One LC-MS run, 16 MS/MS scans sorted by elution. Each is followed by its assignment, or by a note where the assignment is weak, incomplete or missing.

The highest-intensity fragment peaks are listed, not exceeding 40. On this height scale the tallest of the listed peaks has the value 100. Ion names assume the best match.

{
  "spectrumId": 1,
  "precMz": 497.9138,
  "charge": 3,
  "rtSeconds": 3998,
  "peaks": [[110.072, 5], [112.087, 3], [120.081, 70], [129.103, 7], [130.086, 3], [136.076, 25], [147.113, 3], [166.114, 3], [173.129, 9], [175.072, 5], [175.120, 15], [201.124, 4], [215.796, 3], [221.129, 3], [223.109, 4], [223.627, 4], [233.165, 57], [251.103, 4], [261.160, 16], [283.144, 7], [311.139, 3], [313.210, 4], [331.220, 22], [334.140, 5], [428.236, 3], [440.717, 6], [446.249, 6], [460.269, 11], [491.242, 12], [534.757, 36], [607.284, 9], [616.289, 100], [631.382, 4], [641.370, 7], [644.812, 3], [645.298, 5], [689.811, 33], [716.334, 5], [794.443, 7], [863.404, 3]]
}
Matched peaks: 175.120 = y1+ +R, 331.220 = y2+ +R, 166.114 = y2++, 446.249 = y3+ +D, 223.627 = y3++, 440.717 = y7++, 491.242 = y8++ +T, 534.757 = y9++ +S, 616.289 = y10++ +Y, 261.160 = b2+ +LF, 313.210 = y2-H2O+, 428.236 = y3-H2O+, 645.298 = y5-NH3+, 716.334 = y6-NH3+, 863.404 = y7-NH3+, 607.284 = y10-H2O++, 233.165 = a2+, 223.109 = internal YS-CO, 251.103 = internal YS, 283.144 = internal FY-CO, 311.139 = internal FY, 112.087 = imm(R-NH3), 120.081 = imm(F), 136.076 = imm(Y)
Possible sequences:
1. LFYSTFATDDRR (prob. 99%)
PTMs: none | Precursor error: +2.8 ppm | Share of listed intensity explained: 79% | From protein: Enoyl-CoA hydratase, mitochondrial (Echs1, Q8BH95)

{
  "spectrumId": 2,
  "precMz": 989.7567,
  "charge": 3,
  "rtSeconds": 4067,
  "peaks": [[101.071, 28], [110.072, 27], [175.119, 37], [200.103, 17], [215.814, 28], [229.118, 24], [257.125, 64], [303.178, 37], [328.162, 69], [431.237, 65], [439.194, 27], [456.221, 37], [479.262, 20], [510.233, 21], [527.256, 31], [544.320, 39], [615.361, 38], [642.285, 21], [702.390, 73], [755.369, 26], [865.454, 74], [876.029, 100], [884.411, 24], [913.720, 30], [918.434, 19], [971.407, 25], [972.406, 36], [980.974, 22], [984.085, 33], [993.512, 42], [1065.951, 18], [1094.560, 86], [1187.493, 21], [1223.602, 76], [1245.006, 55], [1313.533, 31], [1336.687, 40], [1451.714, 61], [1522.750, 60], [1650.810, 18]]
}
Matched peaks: 175.119 = y1+ +R, 1065.951 = y18++, 1187.493 = y20++ +QD, 1245.006 = y21++ +D, 1313.533 = y22++ +H, 876.029 = y22+++, 913.720 = y23+++ +I, 229.118 = b2+ +DL, 479.262 = b4+ +IH, 984.085 = precursor-NH3+++, 101.071 = imm(Q), 110.072 = imm(H)
Possible sequences:
1. DLIHDQDEEEEEEEGQRFYAGGSER (prob. 90%)
PTMs: none | Precursor error: +1.5 ppm | Share of listed intensity explained: 27% | From protein: NSFL1 cofactor p47 (Nsfl1c, Q9CZ44)

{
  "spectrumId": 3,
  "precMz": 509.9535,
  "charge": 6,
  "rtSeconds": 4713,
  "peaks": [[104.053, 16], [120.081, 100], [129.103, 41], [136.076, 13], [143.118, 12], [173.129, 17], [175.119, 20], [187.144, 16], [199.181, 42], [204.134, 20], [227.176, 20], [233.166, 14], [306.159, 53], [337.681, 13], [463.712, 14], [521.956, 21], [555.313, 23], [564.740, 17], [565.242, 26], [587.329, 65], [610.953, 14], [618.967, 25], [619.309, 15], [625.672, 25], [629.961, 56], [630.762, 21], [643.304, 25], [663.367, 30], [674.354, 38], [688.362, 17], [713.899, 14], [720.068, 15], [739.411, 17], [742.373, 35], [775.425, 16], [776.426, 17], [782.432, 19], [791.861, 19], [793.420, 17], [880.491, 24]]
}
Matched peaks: 175.119 = y1+ +R, 713.899 = y12++, 782.432 = y13++ +H, 521.956 = y13+++, 880.491 = y15++ +PV, 587.329 = y15+++, 625.672 = y16+++ +D, 663.367 = y17+++ +I, 720.068 = y19+++ +GI, 227.176 = b2+ +LL, 555.313 = b5+ +EAQ, 199.181 = a2+, 136.076 = imm(Y)
Possible sequences:
1. LLEAQIATGGIIDPVHSHRVPVDVAYKR (prob. 90%)
PTMs: none | Precursor error: -0.0 ppm | Share of listed intensity explained: 32% | From protein: Plectin (Plec, Q9QXS1)

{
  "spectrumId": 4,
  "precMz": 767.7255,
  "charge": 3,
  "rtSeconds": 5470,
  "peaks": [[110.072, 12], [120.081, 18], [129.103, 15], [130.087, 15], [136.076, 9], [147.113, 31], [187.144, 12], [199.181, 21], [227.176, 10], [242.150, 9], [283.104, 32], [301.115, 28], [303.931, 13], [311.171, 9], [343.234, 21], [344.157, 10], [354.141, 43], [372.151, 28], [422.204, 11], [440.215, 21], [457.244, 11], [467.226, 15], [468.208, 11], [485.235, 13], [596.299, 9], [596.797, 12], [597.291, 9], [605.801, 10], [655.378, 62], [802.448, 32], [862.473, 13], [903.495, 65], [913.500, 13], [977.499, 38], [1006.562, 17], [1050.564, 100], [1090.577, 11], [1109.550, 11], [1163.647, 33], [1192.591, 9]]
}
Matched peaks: 147.113 = y1+ +K, 129.103 = y1-H2O+, 130.087 = y1-NH3+, 1192.591 = y10-NH3+, 596.299 = y10-H2O++, 596.797 = y10-NH3++, 977.499 = b10-H2O+, 120.081 = imm(F)
Possible sequences:
1. ANRGATRPNGPNTGNKIC[+57.0215]QFK (prob. 60%)

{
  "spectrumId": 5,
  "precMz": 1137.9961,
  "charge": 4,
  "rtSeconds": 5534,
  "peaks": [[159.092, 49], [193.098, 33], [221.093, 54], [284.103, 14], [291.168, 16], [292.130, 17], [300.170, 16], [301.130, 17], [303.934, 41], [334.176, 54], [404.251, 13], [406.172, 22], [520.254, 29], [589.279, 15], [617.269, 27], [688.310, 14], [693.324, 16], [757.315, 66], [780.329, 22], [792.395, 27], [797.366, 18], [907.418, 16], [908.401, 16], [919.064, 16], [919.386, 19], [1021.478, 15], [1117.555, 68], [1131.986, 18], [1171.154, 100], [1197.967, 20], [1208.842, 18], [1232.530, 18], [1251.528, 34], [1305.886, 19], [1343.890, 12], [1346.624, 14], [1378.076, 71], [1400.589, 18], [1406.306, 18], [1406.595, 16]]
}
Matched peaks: 291.168 = y3+ +GSK, 404.251 = y4+ +I, 693.324 = y6+ +C[+57.0215]E, 792.395 = y7+ +V, 907.418 = y8+ +D, 1117.555 = y10+ +PI, 1346.624 = y12+ +ND, 1232.530 = y22++, 1378.076 = y25++ +PGH, 919.064 = y25+++, 1171.154 = y31+++, 1208.842 = y32+++ +I, 1251.528 = y34+++ +GA, 1305.886 = y35+++ +Y, 1343.890 = y36+++ +N, 221.093 = b2+ +GY, 334.176 = b3+ +I, 520.254 = b4+ +W, 797.366 = b6+ +NY, 617.269 = b5-NH3+, 780.329 = b6-NH3+, 908.401 = b8-NH3+, 1021.478 = b9-NH3+, 193.098 = a2+, 292.130 = internal YGA, 300.170 = internal IW, 301.130 = internal WN, 406.172 = internal NYGA, 757.315 = internal PQTWED, 159.092 = imm(W)
Possible sequences:
1. GYIWNYGAIPQTWEDPGHSDKHTGC[+57.0215]C[+57.0215]GDNDPIDVC[+57.0215]EIGSK (prob. 90%)
PTMs: carbamidomethylation on C25, carbamidomethylation on C26 and carbamidomethylation on C35 | Precursor error: +1.6 ppm | Share of listed intensity explained: 83% | From protein: Inorganic pyrophosphatase (Ppa1, Q9D819)

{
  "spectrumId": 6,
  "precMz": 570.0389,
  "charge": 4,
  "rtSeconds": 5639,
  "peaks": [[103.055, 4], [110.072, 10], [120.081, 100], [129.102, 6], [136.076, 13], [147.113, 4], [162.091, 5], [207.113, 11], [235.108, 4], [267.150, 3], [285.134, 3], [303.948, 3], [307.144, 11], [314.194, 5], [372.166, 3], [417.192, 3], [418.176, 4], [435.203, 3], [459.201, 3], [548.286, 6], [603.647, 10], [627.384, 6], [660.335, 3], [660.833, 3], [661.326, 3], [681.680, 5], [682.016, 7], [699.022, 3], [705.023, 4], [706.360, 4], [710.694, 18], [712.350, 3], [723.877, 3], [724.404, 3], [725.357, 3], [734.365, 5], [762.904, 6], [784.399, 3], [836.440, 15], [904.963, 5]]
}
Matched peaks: 147.113 = y1+ +K, 307.144 = y2+ +C[+57.0215], 435.203 = y3+ +Q, 548.286 = y4+ +L, 706.360 = y11++, 762.904 = y12++ +L, 836.440 = y13++ +F, 904.963 = y14++ +H, 603.647 = y14+++, 681.680 = y16+++ +SF, 710.694 = y17+++ +S, 235.108 = b2+ +FS, 734.365 = b12++, 129.102 = y1-H2O+, 417.192 = y3-H2O+, 418.176 = y3-NH3+, 725.357 = b12-H2O++, 207.113 = a2+, 285.134 = internal FH, 372.166 = internal SFH, 459.201 = internal SSFH, 110.072 = imm(H), 120.081 = imm(F), 136.076 = imm(Y), 682.016 = y16+++ 13C
Possible sequences:
1. FSSFHFLNRFPSVYLQC[+57.0215]K (prob. 99%)
PTMs: carbamidomethylation on C17 | Precursor error: +2.8 ppm | Share of listed intensity explained: 83% | From protein: Scavenger receptor cysteine-rich domain-containing protein DMBT1 (Dmbt1, Q60997)

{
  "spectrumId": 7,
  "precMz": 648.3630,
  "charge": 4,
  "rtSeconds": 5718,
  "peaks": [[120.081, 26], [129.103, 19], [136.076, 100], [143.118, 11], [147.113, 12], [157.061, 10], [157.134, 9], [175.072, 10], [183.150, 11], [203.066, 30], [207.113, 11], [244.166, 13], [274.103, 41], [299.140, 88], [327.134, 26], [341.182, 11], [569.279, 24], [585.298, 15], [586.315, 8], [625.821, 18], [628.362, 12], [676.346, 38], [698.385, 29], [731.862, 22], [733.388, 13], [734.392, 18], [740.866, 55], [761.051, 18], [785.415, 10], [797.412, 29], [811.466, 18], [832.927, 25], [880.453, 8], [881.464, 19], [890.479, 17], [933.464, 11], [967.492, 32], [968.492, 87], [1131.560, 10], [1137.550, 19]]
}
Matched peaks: 147.113 = y1+ +K, 785.415 = y14++, 890.479 = y16++ +PI, 585.298 = b5+, 698.385 = b6+ +I, 811.466 = b7+ +L, 129.103 = y1-H2O+, 341.182 = b6-NH3++
Possible sequences:
1. RDEALILPINSSLSVTLHQDQLK (prob. 60%)
Apparently also in the isolation window: YYSFFDLNPK [z=2] - 244.166 = y2+, 327.134 = b2+, 586.315 = y5+, 733.388 = y6+, 880.453 = y7+, 967.492 = y8+

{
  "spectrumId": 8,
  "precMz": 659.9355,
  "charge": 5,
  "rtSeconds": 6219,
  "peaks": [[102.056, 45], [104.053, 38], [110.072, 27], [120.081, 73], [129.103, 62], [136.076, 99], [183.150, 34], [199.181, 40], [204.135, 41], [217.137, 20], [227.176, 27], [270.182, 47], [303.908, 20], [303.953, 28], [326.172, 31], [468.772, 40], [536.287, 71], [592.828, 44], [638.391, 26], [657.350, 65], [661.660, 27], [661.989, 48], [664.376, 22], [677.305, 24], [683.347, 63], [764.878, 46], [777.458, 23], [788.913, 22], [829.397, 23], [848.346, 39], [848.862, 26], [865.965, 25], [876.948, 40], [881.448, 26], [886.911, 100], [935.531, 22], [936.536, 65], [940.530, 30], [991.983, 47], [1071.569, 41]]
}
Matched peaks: 204.135 = y2+ +GK, 683.347 = y11++, 764.878 = y12++ +Y, 829.397 = y13++ +E, 886.911 = y14++ +D, 991.983 = y16++ +PI, 661.660 = y16+++, 664.376 = b6+, 777.458 = b7+ +I, 940.530 = b8+ +Y, 1071.569 = b9+ +M, 536.287 = b9++, 592.828 = b10++ +I, 657.350 = b11++ +E, 129.103 = y1-H2O+, 326.172 = internal PID, 102.056 = imm(E), 104.053 = imm(M), 110.072 = imm(H), 120.081 = imm(F), 136.076 = imm(Y), 661.989 = y16+++ 13C
Possible sequences:
1. KHGLEVIYMIEPIDEYC[+57.0215]VQQLKEFEGK (prob. 90%)
PTMs: carbamidomethylation on C17 | Precursor error: +3.2 ppm | Share of listed intensity explained: 65% | From protein: Heat shock protein HSP 90-alpha (Hsp90aa1, P07901)

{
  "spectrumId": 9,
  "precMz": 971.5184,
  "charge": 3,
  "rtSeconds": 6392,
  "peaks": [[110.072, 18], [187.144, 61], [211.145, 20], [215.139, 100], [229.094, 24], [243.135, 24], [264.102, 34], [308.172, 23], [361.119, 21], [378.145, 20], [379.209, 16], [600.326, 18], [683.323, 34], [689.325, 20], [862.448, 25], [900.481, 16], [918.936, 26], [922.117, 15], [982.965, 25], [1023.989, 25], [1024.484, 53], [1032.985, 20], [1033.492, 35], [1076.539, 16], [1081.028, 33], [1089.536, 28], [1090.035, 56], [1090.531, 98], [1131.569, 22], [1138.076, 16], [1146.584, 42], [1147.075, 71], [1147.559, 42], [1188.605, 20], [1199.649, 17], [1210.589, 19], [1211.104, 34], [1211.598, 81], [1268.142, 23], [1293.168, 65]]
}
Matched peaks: 1199.649 = y11+, 600.326 = y11++, 1131.569 = y20++, 1293.168 = y23++ +PLI, 215.139 = b2+ +TI, 187.144 = a2+
Possible sequences:
1. TIIPLISQC[+57.0215]TPKVDFPQDQLATLTGR (prob. 60%)
Apparently also in the isolation window: VAHAKEENLSMHQMLDQTLLELNNM [z=3] - 264.102 = y2+, 308.172 = b3+, 378.145 = y3+, 379.209 = b4+, 1210.589 = b11+

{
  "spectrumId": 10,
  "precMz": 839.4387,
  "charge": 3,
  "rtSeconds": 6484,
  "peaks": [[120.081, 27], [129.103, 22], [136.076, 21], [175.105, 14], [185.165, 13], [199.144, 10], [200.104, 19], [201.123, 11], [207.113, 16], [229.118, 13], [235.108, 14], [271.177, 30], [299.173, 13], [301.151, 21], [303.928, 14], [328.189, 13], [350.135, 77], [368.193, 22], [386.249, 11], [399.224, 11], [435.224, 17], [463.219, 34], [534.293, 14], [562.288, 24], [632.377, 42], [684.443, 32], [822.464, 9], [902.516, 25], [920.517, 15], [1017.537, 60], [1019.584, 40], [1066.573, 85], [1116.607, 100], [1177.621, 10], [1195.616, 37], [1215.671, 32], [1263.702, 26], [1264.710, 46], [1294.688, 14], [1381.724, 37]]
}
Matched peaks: 175.105 = y2+ +VG, 920.517 = b9+, 1019.584 = b10+ +V, 902.516 = b9-H2O+, 120.081 = imm(F), 136.076 = imm(Y)
Possible sequences:
1. KGPAPLNLEVPAYEFTSDDVVVVG (prob. 60%)

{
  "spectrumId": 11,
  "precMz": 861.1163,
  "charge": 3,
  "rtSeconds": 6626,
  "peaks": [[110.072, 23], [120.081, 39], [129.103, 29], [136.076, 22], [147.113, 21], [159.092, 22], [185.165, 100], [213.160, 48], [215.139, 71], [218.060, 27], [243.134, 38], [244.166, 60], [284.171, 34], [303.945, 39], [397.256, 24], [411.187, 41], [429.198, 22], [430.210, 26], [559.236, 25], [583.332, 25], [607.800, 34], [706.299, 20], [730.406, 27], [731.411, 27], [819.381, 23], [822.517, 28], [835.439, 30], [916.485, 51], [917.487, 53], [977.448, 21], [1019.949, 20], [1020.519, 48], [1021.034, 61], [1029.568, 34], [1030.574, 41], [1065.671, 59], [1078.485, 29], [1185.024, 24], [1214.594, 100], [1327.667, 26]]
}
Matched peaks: 1214.594 = y9+, 607.800 = y9++, 1327.667 = y10+ +I, 835.439 = y14++, 243.134 = b2+ +EI, 429.198 = b4+ +AD, 411.187 = b4-H2O+, 215.139 = a2+, 159.092 = imm(W)
Possible sequences:
1. EIADLGEALATAVIPQWQKDEQR (prob. 90%)
PTMs: none | Precursor error: +3.4 ppm | Share of listed intensity explained: 26% | From protein: Alanine--tRNA ligase, cytoplasmic (Aars1, Q8BGQ7)

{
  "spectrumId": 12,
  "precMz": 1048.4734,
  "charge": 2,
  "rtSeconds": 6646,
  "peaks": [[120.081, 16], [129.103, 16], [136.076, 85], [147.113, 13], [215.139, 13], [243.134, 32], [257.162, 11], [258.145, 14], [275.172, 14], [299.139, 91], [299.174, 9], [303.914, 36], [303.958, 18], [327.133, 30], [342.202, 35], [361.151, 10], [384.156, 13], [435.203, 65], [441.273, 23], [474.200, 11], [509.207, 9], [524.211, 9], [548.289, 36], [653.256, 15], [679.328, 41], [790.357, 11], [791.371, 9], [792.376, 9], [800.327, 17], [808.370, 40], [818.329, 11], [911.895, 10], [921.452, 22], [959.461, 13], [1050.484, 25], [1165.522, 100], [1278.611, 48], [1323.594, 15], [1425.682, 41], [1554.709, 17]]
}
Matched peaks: 147.113 = y1+ +K, 275.172 = y2+ +Q, 435.203 = y3+ +C[+57.0215], 548.289 = y4+ +L, 679.328 = y5+ +M, 808.370 = y6+ +E, 921.452 = y7+ +L, 1050.484 = y8+ +E, 1165.522 = y9+ +D, 1278.611 = y10+ +I, 1425.682 = y11+ +F, 1554.709 = y12+ +E, 327.133 = b2+ +YY, 384.156 = b3+ +G, 818.329 = b7+, 129.103 = y1-H2O+, 257.162 = y2-H2O+, 258.145 = y2-NH3+, 790.357 = y6-H2O+, 524.211 = b5-H2O+, 653.256 = b6-H2O+, 800.327 = b7-H2O+, 299.139 = a2+, 215.139 = internal EL-CO, 243.134 = internal EL, 120.081 = imm(F), 136.076 = imm(Y)
Possible sequences:
1. YYGGTEFIDELEMLC[+57.0215]QK (prob. 99%)
PTMs: carbamidomethylation on C15 | Precursor error: +2.1 ppm | Share of listed intensity explained: 80% | From protein: Serine hydroxymethyltransferase, cytosolic (Shmt1, P50431)

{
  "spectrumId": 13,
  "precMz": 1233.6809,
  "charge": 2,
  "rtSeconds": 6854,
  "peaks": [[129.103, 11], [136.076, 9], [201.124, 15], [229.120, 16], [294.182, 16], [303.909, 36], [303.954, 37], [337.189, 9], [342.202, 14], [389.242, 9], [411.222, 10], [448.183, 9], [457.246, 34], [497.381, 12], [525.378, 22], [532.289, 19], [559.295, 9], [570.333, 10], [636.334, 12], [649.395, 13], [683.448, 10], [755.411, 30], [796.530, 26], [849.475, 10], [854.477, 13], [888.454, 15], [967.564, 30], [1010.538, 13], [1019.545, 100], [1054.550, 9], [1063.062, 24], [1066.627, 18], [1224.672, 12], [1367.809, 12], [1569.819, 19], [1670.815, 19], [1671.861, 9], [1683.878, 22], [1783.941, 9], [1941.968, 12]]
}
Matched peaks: 389.242 = y3+ +LEK, 649.395 = y5+ +FL, 849.475 = y7+ +AE, 1670.815 = y15+, 1783.941 = y16+ +I, 1941.968 = y18+ +TG, 525.378 = b5+, 683.448 = b7+ +TG, 796.530 = b8+ +I, 129.103 = y1-H2O+, 497.381 = a5+, 1224.672 = precursor-H2O++, 136.076 = imm(Y)
Possible sequences:
1. KVALITGITGQDGSYLAEFLLEK (prob. 90%)
PTMs: none | Precursor error: +2.2 ppm | Share of listed intensity explained: 24% | From protein: GDP-mannose 4,6 dehydratase (Gmds, Q8K0C9)

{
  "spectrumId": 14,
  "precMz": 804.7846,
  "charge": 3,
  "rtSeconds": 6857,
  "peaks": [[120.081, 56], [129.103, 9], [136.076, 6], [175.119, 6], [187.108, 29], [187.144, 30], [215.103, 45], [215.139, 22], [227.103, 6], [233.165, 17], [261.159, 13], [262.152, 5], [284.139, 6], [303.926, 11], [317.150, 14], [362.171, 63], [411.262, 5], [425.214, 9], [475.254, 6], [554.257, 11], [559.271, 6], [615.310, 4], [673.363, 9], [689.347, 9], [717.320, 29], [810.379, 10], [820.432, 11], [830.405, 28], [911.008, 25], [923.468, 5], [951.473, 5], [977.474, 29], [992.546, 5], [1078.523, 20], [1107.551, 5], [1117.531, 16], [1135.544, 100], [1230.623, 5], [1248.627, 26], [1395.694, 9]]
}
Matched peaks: 911.008 = y15++, 992.546 = y16++ +Y, 215.139 = b2+ +TI, 129.103 = y1-H2O+, 411.262 = b4-H2O+, 187.144 = a2+, 120.081 = imm(F), 136.076 = imm(Y)
Possible sequences:
1. TIITYPWFQNSSVILFLNKK (prob. 60%)
Apparently also in the isolation window: DVFLGTFLYEYSR [z=2] - 175.119 = y1+, 215.103 = b2+, 262.152 = y2+, 362.171 = b3+, 425.214 = y3+, 475.254 = b4+, 554.257 = y4+, 717.320 = y5+, 830.405 = y6+, 977.474 = y7+, 1078.523 = y8+, 1135.544 = y9+, 1248.627 = y10+, 1395.694 = y11+

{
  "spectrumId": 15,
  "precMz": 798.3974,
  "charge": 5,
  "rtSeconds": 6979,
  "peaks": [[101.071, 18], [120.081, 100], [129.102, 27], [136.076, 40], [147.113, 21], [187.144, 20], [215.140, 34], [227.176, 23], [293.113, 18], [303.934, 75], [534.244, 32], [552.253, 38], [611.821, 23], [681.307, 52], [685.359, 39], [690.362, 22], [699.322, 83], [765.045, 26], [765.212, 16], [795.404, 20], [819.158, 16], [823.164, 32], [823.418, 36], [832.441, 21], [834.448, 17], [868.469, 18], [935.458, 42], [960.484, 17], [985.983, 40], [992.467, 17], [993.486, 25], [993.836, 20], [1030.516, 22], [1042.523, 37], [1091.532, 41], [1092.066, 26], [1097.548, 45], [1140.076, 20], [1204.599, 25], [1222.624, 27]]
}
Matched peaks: 147.113 = y1+ +K, 832.441 = y7+, 992.467 = y8+ +C[+57.0215], 552.253 = b5+, 699.322 = b6+ +F, 129.102 = y1-H2O+, 1030.516 = y17-H2O++, 534.244 = b5-H2O+, 681.307 = b6-H2O+, 1204.599 = b21-NH3++, 101.071 = imm(Q), 120.081 = imm(F)
Possible sequences:
1. HQQASFPSQEELQTVISEKEKEITDLC[+57.0215]NELESLK (prob. 60%)

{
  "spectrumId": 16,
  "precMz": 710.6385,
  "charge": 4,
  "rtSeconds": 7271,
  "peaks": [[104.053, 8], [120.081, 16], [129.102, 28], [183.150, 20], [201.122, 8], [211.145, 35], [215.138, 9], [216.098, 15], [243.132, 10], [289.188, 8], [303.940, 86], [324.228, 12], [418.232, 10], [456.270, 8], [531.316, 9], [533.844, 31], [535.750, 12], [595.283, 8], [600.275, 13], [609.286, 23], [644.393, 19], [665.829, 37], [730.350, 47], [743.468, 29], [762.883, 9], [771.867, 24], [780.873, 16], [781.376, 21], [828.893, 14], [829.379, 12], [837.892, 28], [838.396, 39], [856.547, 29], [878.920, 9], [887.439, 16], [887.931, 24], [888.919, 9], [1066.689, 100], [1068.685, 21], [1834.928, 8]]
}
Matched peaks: 289.188 = y3+ +AAK, 418.232 = y4+ +E, 531.316 = y5+ +I, 644.393 = y6+ +L, 743.468 = y7+ +V, 856.547 = y8+ +L, 1066.689 = y10+ +PL, 533.844 = y10++, 535.750 = b10++, 609.286 = b11++ +F, 665.829 = b12++ +L, 730.350 = b13++ +E, 780.873 = b14++ +T, 837.892 = b15++ +N, 887.439 = b16++ +V, 129.102 = y1-H2O+, 201.122 = y2-NH3+, 600.275 = b11-H2O++, 771.867 = b14-H2O++, 828.893 = b15-H2O++, 829.379 = b15-NH3++, 878.920 = b16-NH3++, 183.150 = internal PL-CO, 211.145 = internal PL, 215.138 = internal LE-CO, 216.098 = internal TN, 243.132 = internal LE, 324.228 = internal PLL, 104.053 = imm(M), 120.081 = imm(F), 781.376 = b14++ 13C, 838.396 = b15++ 13C
Possible sequences:
1. KAVMDHVSDSFLETNVPLLVLIEAAK (prob. 99%)
PTMs: none | Precursor error: +1.7 ppm | Share of listed intensity explained: 80% | From protein: Catenin alpha-1 (Ctnna1, P26231)

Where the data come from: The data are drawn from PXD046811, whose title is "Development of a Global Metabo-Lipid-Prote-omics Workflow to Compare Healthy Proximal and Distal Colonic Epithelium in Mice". The sample originates from Mus musculus. Enzyme: trypsin. Precursors were fragmented using HCD; instrument: Q Exactive HF-X.